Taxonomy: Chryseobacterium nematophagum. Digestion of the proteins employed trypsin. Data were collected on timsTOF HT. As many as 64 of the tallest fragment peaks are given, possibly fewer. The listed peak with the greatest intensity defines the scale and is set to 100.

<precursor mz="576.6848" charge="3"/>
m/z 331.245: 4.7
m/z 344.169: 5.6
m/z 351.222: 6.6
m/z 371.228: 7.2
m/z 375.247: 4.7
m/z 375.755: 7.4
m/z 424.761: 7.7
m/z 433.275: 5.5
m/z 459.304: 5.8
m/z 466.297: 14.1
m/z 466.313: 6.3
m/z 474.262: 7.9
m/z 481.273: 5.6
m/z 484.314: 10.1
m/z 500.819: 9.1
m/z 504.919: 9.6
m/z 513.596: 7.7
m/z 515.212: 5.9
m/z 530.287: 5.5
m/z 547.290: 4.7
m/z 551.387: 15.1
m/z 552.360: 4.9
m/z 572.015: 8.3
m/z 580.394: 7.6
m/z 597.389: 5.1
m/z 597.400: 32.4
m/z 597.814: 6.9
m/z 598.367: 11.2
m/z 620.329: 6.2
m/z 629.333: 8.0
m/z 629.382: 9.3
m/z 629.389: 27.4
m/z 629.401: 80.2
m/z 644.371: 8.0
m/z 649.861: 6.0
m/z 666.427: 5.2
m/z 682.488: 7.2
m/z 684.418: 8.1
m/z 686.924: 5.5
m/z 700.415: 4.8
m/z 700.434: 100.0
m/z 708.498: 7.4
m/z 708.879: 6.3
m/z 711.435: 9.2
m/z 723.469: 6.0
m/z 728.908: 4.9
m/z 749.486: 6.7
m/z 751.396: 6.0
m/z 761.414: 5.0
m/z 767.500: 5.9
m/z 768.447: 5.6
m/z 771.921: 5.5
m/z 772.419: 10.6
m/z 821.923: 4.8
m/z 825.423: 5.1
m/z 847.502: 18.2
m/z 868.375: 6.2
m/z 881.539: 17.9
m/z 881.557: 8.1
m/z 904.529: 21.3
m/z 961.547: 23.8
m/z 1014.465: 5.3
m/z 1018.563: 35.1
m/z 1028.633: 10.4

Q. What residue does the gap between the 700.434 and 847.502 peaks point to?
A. The spacing of 147.068 matches phenylalanine (F), whose residue mass is 147.068.

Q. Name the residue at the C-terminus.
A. Lysine, written K.

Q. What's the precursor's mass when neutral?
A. M = (m/z − 1.00728) × 3 = 1727.033 Da.

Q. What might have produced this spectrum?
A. EKIIIIGGGFAGLQLAK
Confidence: 99%

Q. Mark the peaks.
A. 629.401 y6 | 700.434 y7 | 847.502 y8 | 904.529 y9 | 961.547 y10 | 481.273 y10^2 | 1018.563 y11 | 371.228 b3 | 484.314 b4 | 597.400 b5 | 767.500 b7 | 881.539 b9 | 1028.633 b10 | 466.297 b4-H2O | 749.486 b7-H2O | 375.247 b7-H2O^2

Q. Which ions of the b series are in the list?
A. b3, b4, b5, b7, b9 and b10.